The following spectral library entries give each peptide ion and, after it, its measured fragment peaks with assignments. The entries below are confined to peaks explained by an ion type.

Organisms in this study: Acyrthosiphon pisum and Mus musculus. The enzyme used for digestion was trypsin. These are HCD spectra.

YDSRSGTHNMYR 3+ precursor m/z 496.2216
[110.071]=100 "H immonium";
[136.076]=68 "Y immonium";
[175.119]=30 "y1";
[583.265]=27 "y4";
[662.799]=10 "y11++ M+1";
[662.299]=8 "y11++";
[739.337]=7 "a7";
[469.223]=7 "y3";
[604.782]=7 "y10++";
[112.087]=6 "R-NH3 immonium";
[403.858]=6 "y10+++ M+1";
[566.248]=6 "y4-NH3";
[158.092]=5 "y1-NH3";
[321.156]=5 "y2-NH3";
[965.429]=5 "y8";
[720.323]=5 "y5";
[338.183]=5 "y2";
[767.339]=5 "b7";
[403.524]=5 "y10+++";
[749.322]=4 "b7-H2O";
[452.700]=4 "b8++";
[596.272]=4 "y10-NH3++";
[653.783]=4 "y11-NH3++"
Certainty: near certain, 99%